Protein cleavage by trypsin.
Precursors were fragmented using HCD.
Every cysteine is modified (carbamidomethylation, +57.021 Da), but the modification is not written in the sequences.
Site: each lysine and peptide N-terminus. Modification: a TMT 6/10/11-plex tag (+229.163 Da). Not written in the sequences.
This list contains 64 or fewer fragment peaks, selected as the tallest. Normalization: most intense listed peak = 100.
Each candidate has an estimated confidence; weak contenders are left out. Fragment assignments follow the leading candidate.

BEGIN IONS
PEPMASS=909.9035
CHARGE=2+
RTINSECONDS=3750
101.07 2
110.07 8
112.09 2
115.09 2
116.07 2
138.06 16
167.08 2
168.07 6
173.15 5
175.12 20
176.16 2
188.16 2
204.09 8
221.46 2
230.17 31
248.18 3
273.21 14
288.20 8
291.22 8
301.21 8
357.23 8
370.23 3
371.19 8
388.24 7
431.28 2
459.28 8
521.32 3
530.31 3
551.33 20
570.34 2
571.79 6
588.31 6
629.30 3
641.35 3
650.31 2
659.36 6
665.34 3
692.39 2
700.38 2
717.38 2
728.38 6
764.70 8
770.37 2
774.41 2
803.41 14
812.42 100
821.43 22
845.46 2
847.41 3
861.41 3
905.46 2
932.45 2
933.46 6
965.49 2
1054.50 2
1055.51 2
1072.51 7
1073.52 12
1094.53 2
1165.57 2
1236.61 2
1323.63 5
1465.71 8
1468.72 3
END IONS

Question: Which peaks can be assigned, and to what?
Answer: y(1) = 175.12, y(2) = 288.20, b(1) = 301.21, b(2) = 388.24, b(3) = 459.28, b(4) = 530.31, b(5) = 659.36, b(7) = 803.41, b(8) = 932.45, y(3)-H3PO4 = 357.23, y(5)-H3PO4 = 551.33, b(2)-H2O = 370.23, b(5)-H2O = 641.35, b(10)-H3PO4 = 1072.51, a(1) = 273.21, a(3) = 431.28, immonium R-NH3 = 112.09, whole tag = 230.17

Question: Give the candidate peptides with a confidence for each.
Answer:
* ASAAEGSEAS[Phospho]PPS[Phospho]LR, 99%

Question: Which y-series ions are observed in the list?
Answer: y1 and y2.

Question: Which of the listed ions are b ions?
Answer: b1, b2, b3, b4, b5, b7 and b8.